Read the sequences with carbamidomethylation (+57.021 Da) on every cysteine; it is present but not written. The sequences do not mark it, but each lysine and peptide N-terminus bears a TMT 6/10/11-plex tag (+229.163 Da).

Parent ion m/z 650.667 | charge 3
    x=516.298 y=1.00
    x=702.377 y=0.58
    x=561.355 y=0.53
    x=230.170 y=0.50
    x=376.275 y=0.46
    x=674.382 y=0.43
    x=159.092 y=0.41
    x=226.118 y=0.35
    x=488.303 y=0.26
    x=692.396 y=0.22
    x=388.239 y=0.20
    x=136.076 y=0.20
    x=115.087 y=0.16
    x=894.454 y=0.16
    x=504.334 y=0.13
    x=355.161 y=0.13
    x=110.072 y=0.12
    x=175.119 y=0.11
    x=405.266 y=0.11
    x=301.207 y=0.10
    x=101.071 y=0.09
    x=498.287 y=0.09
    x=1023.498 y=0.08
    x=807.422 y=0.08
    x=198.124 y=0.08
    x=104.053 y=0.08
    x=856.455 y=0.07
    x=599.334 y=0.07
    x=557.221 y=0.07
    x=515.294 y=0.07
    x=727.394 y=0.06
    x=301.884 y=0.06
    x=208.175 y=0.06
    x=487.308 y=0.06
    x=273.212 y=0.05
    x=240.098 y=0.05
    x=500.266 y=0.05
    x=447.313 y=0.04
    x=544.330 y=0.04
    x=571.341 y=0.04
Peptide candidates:
1) ASQWPQESDMGQK	firm
Monoisotopic mass: 1948.9719 Da; Cleavages seen: 11 of 12; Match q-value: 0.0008; Species: Mus musculus; Observed mass: 1948.979 Da; Order not fixed by the main ion series: P5-Q6
Assigned peaks:
| m/z | ion |
|---|---|
| 516.298 | b3 |
| 702.377 | b4 |
| 561.355 | y3 |
| 230.170 | whole tag |
| 376.275 | y1 |
| 674.382 | y4-H2O |
| 159.092 | W immonium |
| 226.118 | int(PQ) |
| 488.303 | a3 |
| 692.396 | y4 |
| 388.239 | b2 |
| 894.454 | y6 |
| 504.334 | y2 |
| 355.161 | int(PQE) |
| 301.207 | b1 |
| 101.071 | Q immonium |
| 498.287 | b3-H2O |
| 1023.498 | y7 |
| 807.422 | y5 |
| 198.124 | int(PQ-CO) |
| 104.053 | M immonium |
| 557.221 | int(PQESD) |
| 487.308 | y2-NH3 |
| 273.212 | a1 |
| 544.330 | y3-NH3 |

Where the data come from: The biological material was derived from Mus musculus. Recorded for this sample: material: heart; mixed conditions: sexes and strains or genotypes in one TMT set; fraction: 3. Cleaved with trypsin. Which instrument and fragmentation? Q Exactive HF and HCD.